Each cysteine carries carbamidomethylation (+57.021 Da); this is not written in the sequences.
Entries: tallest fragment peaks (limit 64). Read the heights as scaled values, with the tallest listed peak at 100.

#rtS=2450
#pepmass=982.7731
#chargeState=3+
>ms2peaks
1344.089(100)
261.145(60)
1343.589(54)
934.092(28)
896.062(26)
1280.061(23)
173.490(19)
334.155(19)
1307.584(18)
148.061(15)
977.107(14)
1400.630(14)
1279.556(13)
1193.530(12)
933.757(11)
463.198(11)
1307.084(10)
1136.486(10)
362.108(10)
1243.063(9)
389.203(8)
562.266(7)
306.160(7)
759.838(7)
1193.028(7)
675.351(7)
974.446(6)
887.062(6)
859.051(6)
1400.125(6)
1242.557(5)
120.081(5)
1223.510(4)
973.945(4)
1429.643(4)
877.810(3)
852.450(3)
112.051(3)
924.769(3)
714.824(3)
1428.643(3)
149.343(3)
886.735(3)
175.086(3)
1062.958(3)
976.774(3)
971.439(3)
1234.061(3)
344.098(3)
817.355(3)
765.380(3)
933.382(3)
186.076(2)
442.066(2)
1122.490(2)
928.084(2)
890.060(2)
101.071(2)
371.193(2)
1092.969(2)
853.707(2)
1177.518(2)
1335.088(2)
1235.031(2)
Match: FWEVISDEHGIDPTGSYHGDSDLQLE (prob. 0.90)
Explained intensity: 78%; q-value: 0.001; Neutral mass: 2945.297 Da; Specificity: one end was not made by the enzyme; Residues whose order the peaks leave open: D7-I11, P13-L23
Peaks accounted for: 101.071 = imm. Q; 120.081 = imm. F; 148.061 = y1; 261.145 = y2; 306.160 = a2; 334.155 = b2; 371.193 = y3-H2O; 389.203 = y3; 463.198 = b3; 562.266 = b4; 675.351 = b5; 714.824 = b12^2+; 759.838 = y14^2+; 817.355 = y15^2+; 933.757 = y25^3+; 934.092 = y25^3+ 13C; 976.774 = precursor-H2O^3+; 977.107 = precursor-NH3^3+; 1092.969 = y20^2+; 1136.486 = y21^2+; 1193.028 = y22^2+; 1193.530 = y22^2+ 13C; 1242.557 = y23^2+; 1243.063 = y23^2+ 13C; 1279.556 = b23^2+; 1280.061 = b23^2+ 13C; 1307.084 = y24^2+; 1307.584 = y24^2+ 13C; 1343.589 = b24^2+; 1344.089 = b24^2+ 13C; 1400.125 = b25^2+; 1400.630 = b25^2+ 13C; 1428.643 = b12; 1429.643 = b12 13C

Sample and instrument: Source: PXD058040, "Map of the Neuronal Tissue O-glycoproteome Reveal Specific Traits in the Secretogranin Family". Species of origin: Homo sapiens. Recorded for this sample: strain: SH-SY5Y; material: conditioned culture medium (secretome); genotype: wild type; medium: serum-free RPMI. Digestion of the proteins employed trypsin. MS2 spectra: HCD, acquired on Orbitrap Fusion.